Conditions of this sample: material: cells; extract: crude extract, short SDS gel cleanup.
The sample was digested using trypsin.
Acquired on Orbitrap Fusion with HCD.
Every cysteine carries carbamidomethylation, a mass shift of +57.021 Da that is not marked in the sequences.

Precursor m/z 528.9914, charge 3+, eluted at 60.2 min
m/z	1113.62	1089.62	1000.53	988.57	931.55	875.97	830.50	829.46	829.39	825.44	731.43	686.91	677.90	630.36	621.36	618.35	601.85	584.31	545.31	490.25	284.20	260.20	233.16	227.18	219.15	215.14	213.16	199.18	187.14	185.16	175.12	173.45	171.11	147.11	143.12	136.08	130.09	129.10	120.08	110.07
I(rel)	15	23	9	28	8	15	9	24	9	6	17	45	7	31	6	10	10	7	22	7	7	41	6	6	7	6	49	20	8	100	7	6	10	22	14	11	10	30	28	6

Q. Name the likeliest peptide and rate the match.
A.
#1 IVLGLTGTVLKDDLK (prob. 0.99)

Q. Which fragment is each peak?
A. 147.11: y1 | 260.20: y2 | 490.25: y4 | 618.35: y5 | 731.43: y6 | 830.50: y7 | 931.55: y8 | 988.57: y9 | 1089.62: y10 | 545.31: y10 2+ | 601.85: y11 2+ | 630.36: y12 2+ | 686.91: y13 2+ | 213.16: b2 | 129.10: y1-H2O | 130.09: y1-NH3 | 621.36: y12-H2O 2+ | 677.90: y13-H2O 2+ | 185.16: a2 | 143.12: int(LG-CO) | 171.11: int(LG) | 187.14: int(LT-CO) | 215.14: int(LT) | 284.20: int(LGL)

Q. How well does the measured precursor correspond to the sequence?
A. The theoretical m/z is 528.9905, which gives an error of +1.6 ppm.

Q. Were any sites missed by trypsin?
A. 1, on the C-terminal side of K11.

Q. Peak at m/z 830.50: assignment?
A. At m/z 830.50: y7, corresponding to the last 7 residues (VLKDDLK), charge 1+.